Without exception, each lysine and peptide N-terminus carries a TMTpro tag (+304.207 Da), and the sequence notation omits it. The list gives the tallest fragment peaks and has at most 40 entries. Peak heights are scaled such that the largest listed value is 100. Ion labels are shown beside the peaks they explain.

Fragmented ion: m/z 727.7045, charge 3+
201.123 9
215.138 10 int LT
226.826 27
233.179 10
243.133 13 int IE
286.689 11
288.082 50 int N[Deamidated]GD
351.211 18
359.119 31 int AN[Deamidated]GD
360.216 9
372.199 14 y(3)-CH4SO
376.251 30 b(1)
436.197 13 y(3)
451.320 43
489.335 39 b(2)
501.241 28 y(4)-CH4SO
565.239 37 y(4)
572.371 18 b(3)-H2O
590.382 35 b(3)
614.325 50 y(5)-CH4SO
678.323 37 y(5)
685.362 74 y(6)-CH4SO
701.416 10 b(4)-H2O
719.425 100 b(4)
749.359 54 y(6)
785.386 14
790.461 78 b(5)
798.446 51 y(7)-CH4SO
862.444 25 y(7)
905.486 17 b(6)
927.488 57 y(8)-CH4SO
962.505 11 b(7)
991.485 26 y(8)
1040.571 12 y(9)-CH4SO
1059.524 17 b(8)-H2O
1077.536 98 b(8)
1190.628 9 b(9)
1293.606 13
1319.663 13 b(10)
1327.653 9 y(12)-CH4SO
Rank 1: ALTEAN[Deamidated]GDIELAIENM[Oxidation]R
Confidence: 99%
Also possible: none close
Chemical formula: C85[13C]7H154N22[15N]2O34S
Bond coverage: 14 of 16
Order not shown by the fragments: N15-R17

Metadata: Enzyme: trypsin. Instrument for these spectra: Orbitrap Fusion Lumos.